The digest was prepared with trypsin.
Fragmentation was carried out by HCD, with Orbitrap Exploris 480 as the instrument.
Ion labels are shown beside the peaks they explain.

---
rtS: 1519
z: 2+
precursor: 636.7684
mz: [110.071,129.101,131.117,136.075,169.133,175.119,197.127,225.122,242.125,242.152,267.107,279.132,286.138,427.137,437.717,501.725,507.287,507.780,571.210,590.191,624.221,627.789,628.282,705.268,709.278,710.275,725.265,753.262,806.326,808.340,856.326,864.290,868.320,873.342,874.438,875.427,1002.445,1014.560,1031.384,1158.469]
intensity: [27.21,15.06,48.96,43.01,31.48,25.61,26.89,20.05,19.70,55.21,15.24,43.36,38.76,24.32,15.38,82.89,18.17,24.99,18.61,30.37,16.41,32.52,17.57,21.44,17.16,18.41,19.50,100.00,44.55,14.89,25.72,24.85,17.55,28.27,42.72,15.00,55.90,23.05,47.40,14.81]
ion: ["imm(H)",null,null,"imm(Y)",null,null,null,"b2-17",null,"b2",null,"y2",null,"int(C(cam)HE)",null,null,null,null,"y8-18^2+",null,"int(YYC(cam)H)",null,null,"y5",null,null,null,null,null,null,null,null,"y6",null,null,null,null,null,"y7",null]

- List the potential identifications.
  IQYYC(cam)HEPY - 99%

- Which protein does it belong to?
  Complement C1r subcomponent (C1R, P00736), residues 402 to 410.

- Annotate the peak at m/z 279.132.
  For m/z 279.132, the assignment is y2: the last 2 residues (PY), charge 1+.

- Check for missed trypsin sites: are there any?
  It has none.

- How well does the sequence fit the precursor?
  Using the theoretical m/z of 636.7713, one obtains an error of -4.6 ppm.